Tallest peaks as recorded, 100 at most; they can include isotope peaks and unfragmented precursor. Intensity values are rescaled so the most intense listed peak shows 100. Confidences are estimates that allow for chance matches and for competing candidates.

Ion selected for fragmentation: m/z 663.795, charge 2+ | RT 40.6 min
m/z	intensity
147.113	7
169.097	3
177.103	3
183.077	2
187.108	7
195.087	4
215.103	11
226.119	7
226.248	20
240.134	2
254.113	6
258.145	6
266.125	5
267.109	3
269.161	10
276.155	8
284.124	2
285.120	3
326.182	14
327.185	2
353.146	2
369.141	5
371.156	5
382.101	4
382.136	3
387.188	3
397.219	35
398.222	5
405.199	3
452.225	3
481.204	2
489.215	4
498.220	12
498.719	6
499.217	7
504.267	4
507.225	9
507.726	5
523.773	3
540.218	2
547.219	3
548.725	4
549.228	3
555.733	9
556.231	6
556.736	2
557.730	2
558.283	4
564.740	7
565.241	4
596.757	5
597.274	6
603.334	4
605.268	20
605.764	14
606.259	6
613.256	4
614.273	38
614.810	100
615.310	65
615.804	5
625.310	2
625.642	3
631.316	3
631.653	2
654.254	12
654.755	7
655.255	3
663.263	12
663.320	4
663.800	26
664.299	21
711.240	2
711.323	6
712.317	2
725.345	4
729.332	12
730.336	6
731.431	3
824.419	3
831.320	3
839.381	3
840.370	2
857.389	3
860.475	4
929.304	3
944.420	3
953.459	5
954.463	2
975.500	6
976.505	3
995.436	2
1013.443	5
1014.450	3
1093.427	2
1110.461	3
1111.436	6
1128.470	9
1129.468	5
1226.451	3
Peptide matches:
1) (+42.01)-AS(+79.97)ADEKVVEEK (prob. 0.99)
Modifications: acetylation on the N-terminus and phosphorylation on S2
Chemical formula: C52H88N13O25P
Theoretical neutral mass: 1325.5752 Da
Intensity explained: 38%
Bonds covered: 9 of 10
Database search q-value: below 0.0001
Protein match: Desiccation-related protein At2g46140 (At2g46140, O82355)
Protein positions: 2-12
Organism: Arabidopsis thaliana
Labelled peaks:
147.11 y1
183.08 b2-98
254.11 b3-98
258.15 y2-18
276.16 y2
369.14 b4-98
387.19 y3-18
405.20 y3
504.27 y4
523.77 y9^2
558.28 y10-98^2
603.33 y5
614.81 parent-98^2
615.31 parent-98^2+i
663.80 parent^2
664.30 parent^2+i
725.35 b7-98
731.43 y6
824.42 b8-98
860.48 y7
953.46 b9-98
954.46 b9-98+i
975.50 y8
976.51 y8+i

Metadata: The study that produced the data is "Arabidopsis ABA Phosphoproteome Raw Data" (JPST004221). Sample origin: Arabidopsis thaliana. The protease used was trypsin. Fragmentation by HCD; spectra measured on Q Exactive.